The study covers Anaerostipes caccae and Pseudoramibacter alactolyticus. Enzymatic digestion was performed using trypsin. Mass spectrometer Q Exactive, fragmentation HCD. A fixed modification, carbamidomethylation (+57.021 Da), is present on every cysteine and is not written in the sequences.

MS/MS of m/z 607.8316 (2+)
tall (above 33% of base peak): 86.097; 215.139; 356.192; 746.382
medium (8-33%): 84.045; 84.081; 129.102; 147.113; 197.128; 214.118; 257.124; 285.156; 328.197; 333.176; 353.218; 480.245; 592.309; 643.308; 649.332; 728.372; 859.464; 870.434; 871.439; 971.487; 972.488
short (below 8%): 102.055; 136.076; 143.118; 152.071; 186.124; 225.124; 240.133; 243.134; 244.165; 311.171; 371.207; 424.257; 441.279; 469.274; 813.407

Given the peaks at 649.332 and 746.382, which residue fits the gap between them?
The spacing of 97.050 matches proline (P), whose residue mass is 97.053.

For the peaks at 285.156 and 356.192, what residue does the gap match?
They sit 71.036 apart, and that matches alanine (A) (residue mass 71.037).

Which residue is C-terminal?
Lysine, written K.

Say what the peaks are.
immonium K-NH3 = 84.081, immonium L/I = 86.097, y1-H2O = 129.102, y1 = 147.113, a3 = 186.124, b3 = 214.118, b4 = 285.156, a5 = 328.197, internal AAIP = 353.218, b5 = 356.192, a6 = 441.279, b6 = 469.274, y6 = 592.309, y7 = 649.332, y8-H2O = 728.372, y8 = 746.382, y9 = 859.464

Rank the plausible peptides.
GGVAAIPGPFGSGK - 99%

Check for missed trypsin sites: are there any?
No, none.

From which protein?
V-type ATP synthase alpha chain (atpA, E6MFQ2, Pseudoramibacter alactolyticus), residues 231 to 244.

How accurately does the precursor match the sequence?
Error +2.6 ppm vs. calculated m/z 607.8300.